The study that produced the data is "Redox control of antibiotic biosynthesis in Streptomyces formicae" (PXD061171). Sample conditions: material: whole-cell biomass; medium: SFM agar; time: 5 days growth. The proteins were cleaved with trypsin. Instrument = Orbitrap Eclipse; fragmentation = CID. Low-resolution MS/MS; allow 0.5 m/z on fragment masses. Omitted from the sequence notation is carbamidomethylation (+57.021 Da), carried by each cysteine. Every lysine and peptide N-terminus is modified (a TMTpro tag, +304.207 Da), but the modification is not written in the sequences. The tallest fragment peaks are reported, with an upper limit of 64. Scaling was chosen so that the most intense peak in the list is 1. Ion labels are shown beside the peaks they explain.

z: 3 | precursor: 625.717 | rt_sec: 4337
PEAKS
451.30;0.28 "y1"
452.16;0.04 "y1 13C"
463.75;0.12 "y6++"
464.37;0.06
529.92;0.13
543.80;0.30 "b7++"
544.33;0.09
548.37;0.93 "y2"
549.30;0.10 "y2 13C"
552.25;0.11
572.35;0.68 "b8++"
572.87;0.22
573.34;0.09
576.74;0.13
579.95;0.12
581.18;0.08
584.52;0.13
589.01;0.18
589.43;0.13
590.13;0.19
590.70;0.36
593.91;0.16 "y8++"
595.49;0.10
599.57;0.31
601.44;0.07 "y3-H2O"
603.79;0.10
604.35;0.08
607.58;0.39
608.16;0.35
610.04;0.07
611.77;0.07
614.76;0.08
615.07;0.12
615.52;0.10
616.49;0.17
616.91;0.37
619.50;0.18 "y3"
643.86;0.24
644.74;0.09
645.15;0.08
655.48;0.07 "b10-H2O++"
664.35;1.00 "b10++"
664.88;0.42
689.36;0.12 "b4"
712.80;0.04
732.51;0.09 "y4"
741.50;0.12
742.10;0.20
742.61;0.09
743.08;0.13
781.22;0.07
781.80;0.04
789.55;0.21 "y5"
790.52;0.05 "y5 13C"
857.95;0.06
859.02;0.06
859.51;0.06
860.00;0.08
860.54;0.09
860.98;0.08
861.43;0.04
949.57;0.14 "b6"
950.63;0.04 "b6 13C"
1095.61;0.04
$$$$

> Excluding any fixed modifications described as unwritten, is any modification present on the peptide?
Negative.

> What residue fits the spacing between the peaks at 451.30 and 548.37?
The observed gap, 97.07, agrees with the residue mass of proline (P), 97.05.

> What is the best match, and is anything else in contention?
{"LGLTPYHGIAPK": 0.99}

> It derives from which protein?
Peptidase M14 domain-containing protein (KY5_2482, A0A291Q6T9), residues 106 to 117.